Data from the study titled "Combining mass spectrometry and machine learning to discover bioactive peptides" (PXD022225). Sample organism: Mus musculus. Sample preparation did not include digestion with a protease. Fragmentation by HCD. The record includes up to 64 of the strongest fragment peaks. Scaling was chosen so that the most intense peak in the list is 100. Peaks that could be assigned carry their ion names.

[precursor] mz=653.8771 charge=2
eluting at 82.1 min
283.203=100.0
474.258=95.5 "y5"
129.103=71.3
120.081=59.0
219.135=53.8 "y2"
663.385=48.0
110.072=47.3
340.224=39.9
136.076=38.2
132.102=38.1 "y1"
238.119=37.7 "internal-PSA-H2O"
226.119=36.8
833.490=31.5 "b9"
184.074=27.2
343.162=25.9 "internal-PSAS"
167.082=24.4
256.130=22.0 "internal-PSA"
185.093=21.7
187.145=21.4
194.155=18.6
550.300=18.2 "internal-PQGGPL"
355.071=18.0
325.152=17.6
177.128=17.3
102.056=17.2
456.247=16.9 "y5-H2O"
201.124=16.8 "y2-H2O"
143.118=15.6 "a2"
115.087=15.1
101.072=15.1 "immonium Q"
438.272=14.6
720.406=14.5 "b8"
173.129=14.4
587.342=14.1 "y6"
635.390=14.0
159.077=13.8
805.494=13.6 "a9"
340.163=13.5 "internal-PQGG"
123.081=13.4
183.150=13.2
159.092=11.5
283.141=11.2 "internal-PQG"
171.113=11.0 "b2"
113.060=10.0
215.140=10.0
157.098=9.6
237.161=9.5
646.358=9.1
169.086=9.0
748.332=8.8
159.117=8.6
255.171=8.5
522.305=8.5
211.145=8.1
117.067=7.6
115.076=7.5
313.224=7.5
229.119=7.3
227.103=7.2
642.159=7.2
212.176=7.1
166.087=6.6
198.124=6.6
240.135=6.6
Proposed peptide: GLPQGGPLLPSASL
Confidence: probable
Other candidates: none
Molecular formula: C59H99N15O18; Precursor error: +7.9 ppm; Explained intensity: 34%; Bond coverage: 5 of 13; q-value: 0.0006; Protein match: CREB-regulated transcription coactivator 1 (Crtc1, Q68ED7); Location: 388-401; Taxon: Mus musculus; Residues whose order the peaks leave open: G1-L2, P3-L8, P10-A12